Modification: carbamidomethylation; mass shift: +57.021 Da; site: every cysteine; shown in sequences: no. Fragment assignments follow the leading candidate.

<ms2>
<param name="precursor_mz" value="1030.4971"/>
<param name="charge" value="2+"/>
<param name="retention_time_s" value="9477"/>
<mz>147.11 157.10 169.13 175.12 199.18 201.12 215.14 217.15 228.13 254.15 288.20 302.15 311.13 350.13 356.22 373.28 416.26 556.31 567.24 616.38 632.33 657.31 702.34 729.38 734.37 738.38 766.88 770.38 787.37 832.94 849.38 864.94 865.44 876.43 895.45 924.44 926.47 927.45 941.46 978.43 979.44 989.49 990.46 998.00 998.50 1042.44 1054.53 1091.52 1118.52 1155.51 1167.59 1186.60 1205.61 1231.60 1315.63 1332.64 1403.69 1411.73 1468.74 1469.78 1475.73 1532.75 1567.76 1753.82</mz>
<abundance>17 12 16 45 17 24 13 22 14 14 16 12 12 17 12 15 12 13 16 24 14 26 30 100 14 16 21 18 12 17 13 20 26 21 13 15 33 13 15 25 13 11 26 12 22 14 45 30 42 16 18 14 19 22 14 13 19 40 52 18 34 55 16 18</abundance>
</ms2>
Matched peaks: [(175.12, "y1 +R"), (288.20, "y2 +I"), (416.26, "y3 +Q"), (632.33, "y5 +SE"), (729.38, "y6 +P"), (876.43, "y7 +M[Oxidation]"), (990.46, "y8 +N"), (1118.52, "y9 +Q"), (1231.60, "y10 +L"), (1475.73, "y12 +PF"), (738.38, "y12²⁺"), (1532.75, "y13 +G"), (766.88, "y13²⁺"), (864.94, "y15²⁺ +PV"), (926.47, "y8-CH4SO"), (1411.73, "y12-CH4SO"), (832.94, "y15-CH4SO²⁺"), (567.24, "b6-H2O"), (924.44, "b9-H2O"), (254.15, "PVG internal"), (302.15, "GPF internal"), (865.44, "y15²⁺ M+1")]
Interpretation: EDSPVGPFLQNM[Oxidation]PSEQIR
Chance of being right: 99%
Mods: oxidation on M12
Chemical formula: C88H138N24O31S
Monoisotopic mass: 2058.9681 Da
Precursor error: +5.6 ppm
Intensity explained: 45%
Cleavages seen: 12 of 17
Neutral mass: 2058.980 Da
Order not shown by the fragments: E1-S3, P4-V5, P7-F8, S14-E15

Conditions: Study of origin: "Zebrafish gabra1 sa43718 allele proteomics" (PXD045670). The analysed material came from Danio rerio. Digestion protease: trypsin. Instrument for these spectra: Q Exactive.